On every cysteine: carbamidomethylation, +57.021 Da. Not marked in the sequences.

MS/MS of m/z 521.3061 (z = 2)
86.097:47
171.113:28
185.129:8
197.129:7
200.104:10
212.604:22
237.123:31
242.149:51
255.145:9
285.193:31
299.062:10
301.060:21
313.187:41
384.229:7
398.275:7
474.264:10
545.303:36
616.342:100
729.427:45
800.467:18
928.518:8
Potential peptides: {"LGAAIAATTPR": "99%"}
Modifications: none
Elemental formula: C45H80N14O14
Calculated mass: 1040.5978 Da
Precursor error: -0.2 ppm
Explained intensity: 81%
Fragment assignments: 86.097 is Imm-L/I; 171.113 is b2; 185.129 is internal-AI; 200.104 is internal-GAA; 242.149 is b3; 255.145 is y2-NH3; 285.193 is a4; 313.187 is b4; 474.264 is y4; 545.303 is y5; 616.342 is y6; 729.427 is y7; 800.467 is y8; 928.518 is y10

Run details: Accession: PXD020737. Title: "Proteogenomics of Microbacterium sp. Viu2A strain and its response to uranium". Biological source: Microbacterium sp. Sample conditions: strain: Viu2A. The digestion used trypsin. MS/MS acquired on Q Exactive HF.